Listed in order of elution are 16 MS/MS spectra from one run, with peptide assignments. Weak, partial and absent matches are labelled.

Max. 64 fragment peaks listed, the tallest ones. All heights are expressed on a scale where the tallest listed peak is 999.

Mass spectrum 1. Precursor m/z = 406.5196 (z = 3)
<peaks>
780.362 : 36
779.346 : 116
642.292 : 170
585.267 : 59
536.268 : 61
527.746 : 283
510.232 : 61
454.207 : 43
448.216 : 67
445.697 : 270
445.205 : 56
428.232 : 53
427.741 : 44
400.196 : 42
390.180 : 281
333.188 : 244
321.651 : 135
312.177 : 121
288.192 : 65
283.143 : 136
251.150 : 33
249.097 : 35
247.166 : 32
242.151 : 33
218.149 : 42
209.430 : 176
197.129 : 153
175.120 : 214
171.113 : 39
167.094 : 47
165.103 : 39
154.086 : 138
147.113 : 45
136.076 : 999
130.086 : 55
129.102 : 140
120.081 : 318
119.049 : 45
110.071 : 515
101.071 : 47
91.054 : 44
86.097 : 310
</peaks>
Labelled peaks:
175.12 → y1 +R
333.19 → y3 +GT
448.22 → y4 +D
642.29 → y5 +H(+57.02)
321.65 → y5²⁺
779.35 → y6 +H
390.18 → y6²⁺
454.21 → y7²⁺ +Q
527.75 → y8²⁺ +F
445.21 → y7-H2O²⁺
445.70 → y7-NH3²⁺
283.14 → a2
101.07 → imm. Q
110.07 → imm. H
120.08 → imm. F
136.08 → imm. Y
Proposed peptide: YFQHH(+57.02)DGTR (confidence 0.70); alternatively something else (confidence 0.30)
Neutral mass: 1216.537 Da

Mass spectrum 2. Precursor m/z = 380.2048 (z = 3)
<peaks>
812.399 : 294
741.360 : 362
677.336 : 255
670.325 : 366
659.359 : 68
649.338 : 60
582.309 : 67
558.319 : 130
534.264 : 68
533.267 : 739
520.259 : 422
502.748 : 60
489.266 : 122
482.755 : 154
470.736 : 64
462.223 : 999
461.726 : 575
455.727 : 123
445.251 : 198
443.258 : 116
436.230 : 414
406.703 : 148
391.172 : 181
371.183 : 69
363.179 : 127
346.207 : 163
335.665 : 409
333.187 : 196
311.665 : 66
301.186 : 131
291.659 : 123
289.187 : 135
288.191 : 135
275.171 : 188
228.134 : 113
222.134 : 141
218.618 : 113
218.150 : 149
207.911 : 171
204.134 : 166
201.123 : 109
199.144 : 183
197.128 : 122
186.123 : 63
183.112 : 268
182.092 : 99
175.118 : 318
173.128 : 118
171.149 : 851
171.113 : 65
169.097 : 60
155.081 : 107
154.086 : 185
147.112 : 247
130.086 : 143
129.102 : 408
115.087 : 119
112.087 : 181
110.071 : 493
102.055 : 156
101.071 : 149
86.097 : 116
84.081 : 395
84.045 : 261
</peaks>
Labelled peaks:
175.12 → y1 +R
333.19 → y3 +SA
462.22 → y4 +E
533.27 → y5 +A
670.33 → y6 +H
335.67 → y6²⁺
741.36 → y7 +A
371.18 → y7²⁺
812.40 → y8 +A
406.70 → y8²⁺
470.74 → y9²⁺ +Q
520.26 → y10²⁺ +V
199.14 → b2 +VV
461.73 → y9-H2O²⁺
659.36 → b7-H2O
171.15 → a2
228.13 → internal VQ
84.05 → imm. E-H2O
101.07 → imm. Q
102.06 → imm. E
110.07 → imm. H
112.09 → imm. R-NH3
Proposed peptide: VVQAAHAESAR (confidence 0.99)
Matched intensity: 54%
Protein match: Cell division initiation protein (RAM_09100, A0A9R0NTF3)
Neutral mass: 1137.593 Da
Specificity: one end was not made by the enzyme

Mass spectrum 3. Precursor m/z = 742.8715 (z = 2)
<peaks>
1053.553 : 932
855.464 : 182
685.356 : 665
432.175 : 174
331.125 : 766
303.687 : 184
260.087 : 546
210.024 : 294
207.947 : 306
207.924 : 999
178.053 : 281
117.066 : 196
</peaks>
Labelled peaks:
685.36 → y8
855.46 → y10 +AV
1053.55 → y12 +PT
260.09 → b2 +(+57.02)-SD
331.13 → b3 +A
432.18 → b4 +T
117.07 → a1
Proposed peptide: (+57.02)-SDATPTAVGGPQGAAK (confidence 0.30); alternatively SD(+57.02)ATPTAVGGPQGAAK (confidence 0.10); alternatively something else (confidence 0.60)
Localization is not certain.
Neutral mass: 1483.728 Da

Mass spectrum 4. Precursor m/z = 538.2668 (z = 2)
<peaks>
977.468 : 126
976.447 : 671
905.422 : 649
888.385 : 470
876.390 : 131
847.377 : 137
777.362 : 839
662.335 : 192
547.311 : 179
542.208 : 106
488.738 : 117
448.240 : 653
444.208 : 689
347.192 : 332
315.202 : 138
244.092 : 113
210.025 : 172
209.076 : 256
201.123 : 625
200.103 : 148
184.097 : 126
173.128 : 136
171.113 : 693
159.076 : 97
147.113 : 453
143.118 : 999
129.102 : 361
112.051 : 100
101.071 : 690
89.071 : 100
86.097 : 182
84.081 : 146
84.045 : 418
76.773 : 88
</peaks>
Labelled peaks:
147.11 → y1 +K
347.19 → y3 +AE
448.24 → y4 +T
547.31 → y5 +V
662.34 → y6 +D
777.36 → y7 +D
905.42 → y8 +Q
171.11 → b2 +VA
129.10 → y1-H2O
444.21 → y8-H2O²⁺
143.12 → a2
173.13 → internal VT-CO
200.10 → internal AQ
201.12 → internal VT
244.09 → internal QD
84.05 → imm. E-H2O
84.08 → imm. K-NH3
101.07 → imm. Q
Proposed peptide: VAQDDVTAEK (confidence 0.99)
Matched intensity: 73%
Protein match: Acyl carrier protein (acpP, A0A9R0NU02)
Neutral mass: 1074.519 Da
Specificity: one end was not made by the enzyme

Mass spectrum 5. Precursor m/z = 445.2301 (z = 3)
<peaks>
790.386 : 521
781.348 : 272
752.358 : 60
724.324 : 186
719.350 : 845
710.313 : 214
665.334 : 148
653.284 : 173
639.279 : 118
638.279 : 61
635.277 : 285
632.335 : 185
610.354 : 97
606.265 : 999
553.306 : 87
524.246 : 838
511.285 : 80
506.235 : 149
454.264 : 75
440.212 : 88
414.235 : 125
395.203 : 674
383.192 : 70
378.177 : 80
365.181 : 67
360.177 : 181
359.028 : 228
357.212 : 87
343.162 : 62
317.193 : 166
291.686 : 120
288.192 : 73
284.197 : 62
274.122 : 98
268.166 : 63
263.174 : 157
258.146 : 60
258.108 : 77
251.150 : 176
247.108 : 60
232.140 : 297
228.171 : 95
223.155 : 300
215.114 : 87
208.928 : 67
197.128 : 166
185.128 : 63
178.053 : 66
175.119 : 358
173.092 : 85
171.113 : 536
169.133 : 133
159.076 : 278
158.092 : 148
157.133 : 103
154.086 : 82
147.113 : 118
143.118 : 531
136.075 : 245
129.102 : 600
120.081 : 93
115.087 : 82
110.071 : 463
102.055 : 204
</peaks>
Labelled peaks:
175.12 → y1 +R
232.14 → y2 +G
395.20 → y3 +Y
524.25 → y4 +E
653.28 → y5 +E
724.32 → y6 +A
414.24 → b3 +(+57.02)-VKE
511.29 → b4 +P
610.35 → b5 +V
158.09 → y1-NH3
215.11 → y2-NH3
378.18 → y3-NH3
506.24 → y4-H2O
635.28 → y5-H2O
268.17 → b2-NH3
129.10 → a1
454.26 → internal KEPV
102.06 → imm. E
136.08 → imm. Y
Proposed peptide: (+57.02)-VKEPVAEEYGR (confidence 0.55); alternatively VKE(+57.02)PVAEEYGR (confidence 0.15); alternatively something else (confidence 0.30)
Localization is not certain.
Neutral mass: 1332.668 Da

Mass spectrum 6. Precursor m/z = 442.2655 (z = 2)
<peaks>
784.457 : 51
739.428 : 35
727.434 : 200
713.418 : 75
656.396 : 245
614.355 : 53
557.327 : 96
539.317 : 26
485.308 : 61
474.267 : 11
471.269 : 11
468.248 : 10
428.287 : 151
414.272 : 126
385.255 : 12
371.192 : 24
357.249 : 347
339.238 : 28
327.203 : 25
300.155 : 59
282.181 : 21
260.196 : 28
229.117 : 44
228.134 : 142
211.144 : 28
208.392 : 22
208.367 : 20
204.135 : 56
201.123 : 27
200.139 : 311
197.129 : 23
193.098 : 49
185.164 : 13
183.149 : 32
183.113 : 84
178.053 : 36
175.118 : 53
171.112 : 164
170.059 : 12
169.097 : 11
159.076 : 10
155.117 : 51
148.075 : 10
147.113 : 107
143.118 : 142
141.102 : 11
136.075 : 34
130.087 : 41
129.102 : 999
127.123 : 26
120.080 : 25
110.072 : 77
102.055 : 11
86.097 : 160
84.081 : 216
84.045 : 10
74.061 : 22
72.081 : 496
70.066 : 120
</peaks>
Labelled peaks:
147.11 → y1 +K
260.20 → y2 +L
357.25 → y3 +P
428.29 → y4 +A
557.33 → y5 +E
656.40 → y6 +V
727.43 → y7 +A
228.13 → b2 +(+57.02)-VA
327.20 → b3 +V
130.09 → y1-NH3
339.24 → y3-H2O
539.32 → y5-H2O
129.10 → a1
200.14 → a2
141.10 → internal AP-CO
143.12 → internal AV-CO
169.10 → internal AP
171.11 → internal AV
183.15 → internal PL-CO
201.12 → internal VE-CO
211.14 → internal PL
229.12 → internal VE
282.18 → internal APL
300.16 → internal AVE
371.19 → internal AVEA
70.07 → imm. P
72.08 → imm. V
84.05 → imm. E-H2O
84.08 → imm. K-NH3
86.10 → imm. L/I
102.06 → imm. E
Proposed peptide: (+57.02)-VAVEAPLK (confidence 0.70); alternatively something else (confidence 0.30)
Neutral mass: 882.516 Da

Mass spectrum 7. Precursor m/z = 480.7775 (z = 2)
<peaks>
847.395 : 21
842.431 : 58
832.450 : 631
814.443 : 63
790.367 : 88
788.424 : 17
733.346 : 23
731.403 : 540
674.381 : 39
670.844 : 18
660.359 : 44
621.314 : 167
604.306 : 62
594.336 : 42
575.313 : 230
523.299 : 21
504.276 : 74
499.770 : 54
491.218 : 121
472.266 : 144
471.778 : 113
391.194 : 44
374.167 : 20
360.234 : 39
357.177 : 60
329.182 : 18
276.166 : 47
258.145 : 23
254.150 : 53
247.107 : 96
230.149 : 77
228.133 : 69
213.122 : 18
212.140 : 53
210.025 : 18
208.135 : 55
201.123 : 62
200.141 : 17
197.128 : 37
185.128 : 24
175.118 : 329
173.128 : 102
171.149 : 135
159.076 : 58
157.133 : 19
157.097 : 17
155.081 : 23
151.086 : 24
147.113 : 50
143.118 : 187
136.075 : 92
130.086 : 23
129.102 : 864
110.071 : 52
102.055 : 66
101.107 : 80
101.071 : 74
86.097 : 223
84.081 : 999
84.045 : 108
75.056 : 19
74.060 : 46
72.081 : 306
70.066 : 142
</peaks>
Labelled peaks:
175.12 → y1 +R
391.19 → y3 +TD
504.28 → y4 +L
575.31 → y5 +A
674.38 → y6 +V
731.40 → y7 +G
832.45 → y8 +T
230.15 → b2 +KT
374.17 → y3-NH3
329.18 → y6-NH3²⁺
814.44 → y8-H2O
212.14 → b2-H2O
213.12 → b2-NH3
101.11 → a1
472.27 → parent-NH3²⁺
129.10 → internal GV-CO
157.10 → internal GV
157.13 → internal AL-CO
159.08 → internal TG
185.13 → internal AL
228.13 → internal GVA
258.15 → internal TGV
72.08 → imm. V
74.06 → imm. T
84.08 → imm. K-NH3
86.10 → imm. L/I
Proposed peptide: KTGVALTDR (confidence 0.99)
Matched intensity: 67%
Protein match: Dihydrolipoyl dehydrogenase (RAM_35575, A0A9R0P3G0)
Neutral mass: 959.540 Da
Specificity: one end was not made by the enzyme

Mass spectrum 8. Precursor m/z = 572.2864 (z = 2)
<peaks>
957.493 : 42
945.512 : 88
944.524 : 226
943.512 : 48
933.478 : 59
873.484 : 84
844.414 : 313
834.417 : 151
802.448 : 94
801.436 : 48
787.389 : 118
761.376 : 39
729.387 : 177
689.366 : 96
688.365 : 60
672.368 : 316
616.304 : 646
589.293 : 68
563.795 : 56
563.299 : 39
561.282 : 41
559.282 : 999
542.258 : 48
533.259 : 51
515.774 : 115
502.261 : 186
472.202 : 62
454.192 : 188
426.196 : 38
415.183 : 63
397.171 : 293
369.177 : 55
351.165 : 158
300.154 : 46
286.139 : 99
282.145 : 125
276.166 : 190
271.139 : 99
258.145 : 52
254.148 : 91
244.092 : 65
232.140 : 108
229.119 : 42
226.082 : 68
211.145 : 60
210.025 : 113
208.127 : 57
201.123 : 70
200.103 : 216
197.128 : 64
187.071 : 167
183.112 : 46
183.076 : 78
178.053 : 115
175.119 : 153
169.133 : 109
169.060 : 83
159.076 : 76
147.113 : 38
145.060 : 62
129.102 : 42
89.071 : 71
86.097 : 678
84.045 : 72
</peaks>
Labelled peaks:
175.12 → y1 +R
276.17 → y2 +T
502.26 → y4 +PE
559.28 → y5 +G
672.37 → y6 +I
844.41 → y7 +D(+57.02)
957.49 → y8 +L
187.07 → b2 +EG
300.15 → b3 +L
472.20 → b4 +D(+57.02)
542.26 → y5-NH3
271.14 → y5-H2O²⁺
169.06 → b2-H2O
282.15 → b3-H2O
454.19 → b4-H2O
159.08 → a2
258.15 → internal LD(+57.02)-CO
286.14 → internal LD(+57.02)
84.05 → imm. E-H2O
86.10 → imm. L/I
Proposed peptide: EGLD(+57.02)IGPETR (confidence 0.35); alternatively EGLDIGPE(+57.02)TR (confidence 0.35); alternatively something else (confidence 0.30)
Localization is not certain.
Neutral mass: 1142.558 Da

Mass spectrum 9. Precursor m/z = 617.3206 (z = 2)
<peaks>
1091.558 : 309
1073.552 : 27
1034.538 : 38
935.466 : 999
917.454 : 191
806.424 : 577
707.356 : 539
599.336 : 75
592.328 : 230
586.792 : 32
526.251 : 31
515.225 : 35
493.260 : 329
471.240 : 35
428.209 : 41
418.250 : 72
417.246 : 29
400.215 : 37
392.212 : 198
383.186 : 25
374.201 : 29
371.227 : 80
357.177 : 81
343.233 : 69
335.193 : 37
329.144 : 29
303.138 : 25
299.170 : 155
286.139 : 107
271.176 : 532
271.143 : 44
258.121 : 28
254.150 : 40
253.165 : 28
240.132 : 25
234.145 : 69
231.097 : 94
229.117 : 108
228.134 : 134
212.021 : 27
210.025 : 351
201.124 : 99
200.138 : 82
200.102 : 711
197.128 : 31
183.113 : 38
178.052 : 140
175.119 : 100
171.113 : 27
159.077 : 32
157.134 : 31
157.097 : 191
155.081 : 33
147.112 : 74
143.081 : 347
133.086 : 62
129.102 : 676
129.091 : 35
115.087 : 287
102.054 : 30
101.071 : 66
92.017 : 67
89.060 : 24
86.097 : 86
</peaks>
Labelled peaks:
147.11 → y1 +K
234.15 → y2 +S
335.19 → y3 +T
392.21 → y4 +G
493.26 → y5 +T
592.33 → y6 +V
707.36 → y7 +D
806.42 → y8 +V
935.47 → y9 +E
1034.54 → y10 +V
1091.56 → y11 +G
143.08 → b2 +AA
200.10 → b3 +G
299.17 → b4 +V
428.21 → b5 +E
129.10 → y1-H2O
374.20 → y4-H2O
917.45 → y9-H2O
1073.55 → y11-H2O
115.09 → a2
271.18 → a4
400.22 → a5
157.10 → internal GV
159.08 → internal TG
183.11 → internal VT-H2O
201.12 → internal VT
228.13 → internal AGV
229.12 → internal VE
286.14 → internal GVE
357.18 → internal AGVE
102.05 → imm. E
Proposed peptide: AAGVEVDVTGTSK (confidence 0.99)
Matched intensity: 79%
Protein match: Large ribosomal subunit protein uL3 (rplC, A0A9R0NRA0)
Neutral mass: 1232.627 Da
Specificity: one end was not made by the enzyme

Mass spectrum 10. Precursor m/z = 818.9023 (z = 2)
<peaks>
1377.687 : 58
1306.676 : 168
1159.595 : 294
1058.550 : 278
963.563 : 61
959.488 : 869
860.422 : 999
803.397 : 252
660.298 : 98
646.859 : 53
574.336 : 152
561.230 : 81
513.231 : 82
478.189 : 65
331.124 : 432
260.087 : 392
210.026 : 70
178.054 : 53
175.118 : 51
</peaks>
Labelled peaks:
175.12 → y1 +R
574.34 → y6
803.40 → y9 +GGD
860.42 → y10 +G
959.49 → y11 +V
1058.55 → y12 +V
1159.60 → y13 +T
1306.68 → y14 +F
1377.69 → y15 +A
260.09 → b2 +(+57.02)-SD
331.12 → b3 +A
478.19 → b4 +F
561.23 → b5-H2O
660.30 → b6-H2O
Proposed peptide: (+57.02)-SDAFTVVGGGDSAAAVR (confidence 0.50); alternatively SD(+57.02)AFTVVGGGDSAAAVR (confidence 0.25); alternatively something else (confidence 0.25)
Localization is not certain.
Neutral mass: 1635.790 Da

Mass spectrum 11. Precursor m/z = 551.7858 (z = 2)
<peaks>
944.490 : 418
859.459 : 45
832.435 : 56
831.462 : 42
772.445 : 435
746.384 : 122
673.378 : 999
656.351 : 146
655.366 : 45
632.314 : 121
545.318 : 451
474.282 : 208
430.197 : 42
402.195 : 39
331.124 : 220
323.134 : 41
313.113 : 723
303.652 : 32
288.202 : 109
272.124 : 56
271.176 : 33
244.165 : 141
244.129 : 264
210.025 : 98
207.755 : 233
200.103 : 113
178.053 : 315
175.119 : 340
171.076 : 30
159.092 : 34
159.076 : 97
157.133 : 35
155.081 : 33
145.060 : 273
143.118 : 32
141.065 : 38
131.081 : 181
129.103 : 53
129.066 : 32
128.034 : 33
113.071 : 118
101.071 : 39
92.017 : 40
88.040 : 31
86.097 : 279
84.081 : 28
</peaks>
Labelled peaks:
175.12 → y1 +R
288.20 → y2 +I
474.28 → y3 +W
545.32 → y4 +A
673.38 → y5 +Q
772.45 → y6 +V
944.49 → y7 +D(+57.02)
159.08 → b2 +GT
331.12 → b3 +D(+57.02)
430.20 → b4 +V
271.18 → y2-NH3
656.35 → y5-NH3
141.07 → b2-H2O
313.11 → b3-H2O
131.08 → a2
402.20 → a4
200.10 → internal QA
244.13 → internal D(+57.02)V-CO
272.12 → internal D(+57.02)V
86.10 → imm. L/I
101.07 → imm. Q
159.09 → imm. W
Proposed peptide: GTD(+57.02)VQAWIR (confidence 0.90)
Matched intensity: 72%
Protein match: Lysozyme C (LYZ, P00698)
Neutral mass: 1101.557 Da

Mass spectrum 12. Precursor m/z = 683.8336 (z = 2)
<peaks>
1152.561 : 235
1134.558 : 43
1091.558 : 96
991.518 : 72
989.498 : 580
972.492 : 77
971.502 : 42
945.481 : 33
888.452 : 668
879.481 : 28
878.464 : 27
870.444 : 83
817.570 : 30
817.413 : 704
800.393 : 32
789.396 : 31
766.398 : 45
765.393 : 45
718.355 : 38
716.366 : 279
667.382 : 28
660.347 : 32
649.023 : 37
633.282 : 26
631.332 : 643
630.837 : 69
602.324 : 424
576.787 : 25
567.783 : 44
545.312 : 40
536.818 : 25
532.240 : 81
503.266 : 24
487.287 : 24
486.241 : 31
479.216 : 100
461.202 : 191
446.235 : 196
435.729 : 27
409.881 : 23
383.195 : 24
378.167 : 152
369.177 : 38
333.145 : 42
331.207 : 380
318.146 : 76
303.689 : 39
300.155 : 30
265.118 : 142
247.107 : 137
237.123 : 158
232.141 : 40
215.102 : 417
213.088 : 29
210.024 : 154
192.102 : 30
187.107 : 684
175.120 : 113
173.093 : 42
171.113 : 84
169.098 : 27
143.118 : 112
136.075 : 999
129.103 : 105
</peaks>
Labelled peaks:
331.21 → y3 +GRV
446.24 → y4 +D
602.32 → y6 +GV
716.37 → y7 +N
817.41 → y8 +T
888.45 → y9 +A
989.50 → y10 +T
1152.56 → y11 +Y
576.79 → y11²⁺
215.10 → b2 +DV
378.17 → b3 +Y
479.22 → b4 +T
800.39 → y8-NH3
870.44 → y9-H2O
1134.56 → y11-H2O
567.78 → y11-H2O²⁺
461.20 → b4-H2O
532.24 → b5-H2O
633.28 → b6-H2O
187.11 → a2
173.09 → internal TA
237.12 → internal YT-CO
247.11 → internal YT-H2O
265.12 → internal YT
136.08 → imm. Y
Proposed peptide: DVYTATNGVDGRV (confidence 0.99)
Matched intensity: 73%
Protein match: Transaldolase (tal, A0A9R0NVB3)
Neutral mass: 1365.653 Da
Specificity: one end was not made by the enzyme

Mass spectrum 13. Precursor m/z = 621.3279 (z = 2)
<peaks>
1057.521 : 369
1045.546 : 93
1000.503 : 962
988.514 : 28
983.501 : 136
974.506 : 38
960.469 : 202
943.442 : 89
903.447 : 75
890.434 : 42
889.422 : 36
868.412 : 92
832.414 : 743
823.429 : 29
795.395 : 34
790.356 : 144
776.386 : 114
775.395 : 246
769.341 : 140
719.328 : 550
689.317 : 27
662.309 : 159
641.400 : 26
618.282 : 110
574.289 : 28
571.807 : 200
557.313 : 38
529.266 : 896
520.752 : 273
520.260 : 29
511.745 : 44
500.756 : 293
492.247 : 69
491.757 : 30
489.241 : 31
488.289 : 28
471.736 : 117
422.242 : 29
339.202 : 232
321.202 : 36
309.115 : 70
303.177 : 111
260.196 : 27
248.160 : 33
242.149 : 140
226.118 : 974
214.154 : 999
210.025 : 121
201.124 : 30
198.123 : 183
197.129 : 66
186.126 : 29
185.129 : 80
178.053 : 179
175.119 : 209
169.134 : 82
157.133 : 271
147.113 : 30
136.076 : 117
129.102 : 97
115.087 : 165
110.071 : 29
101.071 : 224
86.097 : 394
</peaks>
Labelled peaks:
175.12 → y1 +R
303.18 → y2 +Q
489.24 → y3 +E(+57.02)
618.28 → y4 +E
719.33 → y5 +T
832.41 → y6 +L
960.47 → y7 +Q
1057.52 → y8 +P
529.27 → y8²⁺
185.13 → b2 +AL
943.44 → y7-NH3
471.74 → y7-H2O²⁺
520.26 → y8-H2O²⁺
520.75 → y8-NH3²⁺
157.13 → a2
339.20 → internal LPQ
86.10 → imm. L/I
101.07 → imm. Q
Proposed peptide: ALPQLTEE(+57.02)QR (confidence 0.70); alternatively something else (confidence 0.30)
Neutral mass: 1240.641 Da

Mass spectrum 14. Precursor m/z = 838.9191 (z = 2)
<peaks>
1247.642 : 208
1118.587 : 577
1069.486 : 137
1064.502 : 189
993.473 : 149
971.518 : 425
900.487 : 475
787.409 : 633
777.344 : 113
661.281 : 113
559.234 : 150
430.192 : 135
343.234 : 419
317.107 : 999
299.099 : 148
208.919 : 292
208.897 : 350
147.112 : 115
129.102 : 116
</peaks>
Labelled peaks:
147.11 → y1 +K
343.23 → y3 +PV
787.41 → y7
900.49 → y8 +L
971.52 → y9 +A
1118.59 → y10 +F
1247.64 → y11 +E
317.11 → b3 +(+57.02)-GSD
430.19 → b4 +L
559.23 → b5 +E
777.34 → b7 +FA
129.10 → y1-H2O
299.10 → b3-H2O
Proposed peptide: (+57.02)-GSDLEFALGYSHPVK (confidence 0.55); alternatively GSD(+57.02)LEFALGYSHPVK (confidence 0.20); alternatively something else (confidence 0.25)
Localization is not certain.
Neutral mass: 1675.824 Da

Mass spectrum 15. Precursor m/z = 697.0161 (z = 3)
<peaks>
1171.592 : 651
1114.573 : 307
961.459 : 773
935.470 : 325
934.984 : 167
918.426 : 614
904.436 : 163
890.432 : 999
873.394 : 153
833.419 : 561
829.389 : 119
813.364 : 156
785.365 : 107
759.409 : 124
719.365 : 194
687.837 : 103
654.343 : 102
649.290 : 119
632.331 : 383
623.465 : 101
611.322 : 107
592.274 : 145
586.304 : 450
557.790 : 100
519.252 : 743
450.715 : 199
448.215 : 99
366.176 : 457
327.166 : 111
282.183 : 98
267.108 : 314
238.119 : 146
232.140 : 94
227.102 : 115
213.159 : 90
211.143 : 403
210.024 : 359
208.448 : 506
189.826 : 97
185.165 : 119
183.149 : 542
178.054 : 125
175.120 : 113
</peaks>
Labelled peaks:
175.12 → y1 +R
448.22 → y3 +TD(+57.02)
519.25 → y4 +A
632.33 → y5 +I
719.37 → y6 +S
833.42 → y7 +N
890.43 → y8 +G
961.46 → y9 +A
1171.59 → y11 +PL
586.30 → y11²⁺
267.11 → b2 +EH
366.18 → b3 +V
592.27 → b5 +PE
918.43 → b9
873.39 → y8-NH3
829.39 → b8-H2O
450.72 → b9-H2O²⁺
183.15 → internal PL-CO
211.14 → internal PL
227.10 → internal PE
282.18 → internal APL
327.17 → internal PGTA
Proposed peptide: EHVPEPGTAPLAGNSIATD(+57.02)R (confidence 0.70); alternatively something else (confidence 0.30)
Neutral mass: 2088.026 Da

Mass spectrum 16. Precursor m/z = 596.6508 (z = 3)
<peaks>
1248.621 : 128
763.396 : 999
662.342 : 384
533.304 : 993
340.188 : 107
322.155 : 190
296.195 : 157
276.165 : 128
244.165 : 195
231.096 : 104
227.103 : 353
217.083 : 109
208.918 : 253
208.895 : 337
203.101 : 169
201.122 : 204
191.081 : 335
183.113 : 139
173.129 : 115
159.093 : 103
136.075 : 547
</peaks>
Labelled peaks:
276.17 → y2 +TR
533.30 → y5 +GTV
662.34 → y6 +E
763.40 → y7 +T
1248.62 → y12
201.12 → b2 +VT
183.11 → b2-H2O
296.20 → b3-H2O
173.13 → a2
203.10 → internal TE-CO
217.08 → internal ES
227.10 → internal PE
231.10 → internal TE
Proposed peptide: VTLPELGESVTEGTVTR (confidence 0.90)
Matched intensity: 66%
Protein match: Dihydrolipoamide acetyltransferase component of pyruvate dehydrogenase complex (RAM_11045, A0A9R0NU52)
Neutral mass: 1786.931 Da
Specificity: one end was not made by the enzyme

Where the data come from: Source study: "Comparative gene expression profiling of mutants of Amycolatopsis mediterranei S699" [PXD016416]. Sample source (organism): Amycolatopsis mediterranei S699. The sample: material: cells. Proteolysis was carried out with trypsin. Mass spectrometer: Q Exactive.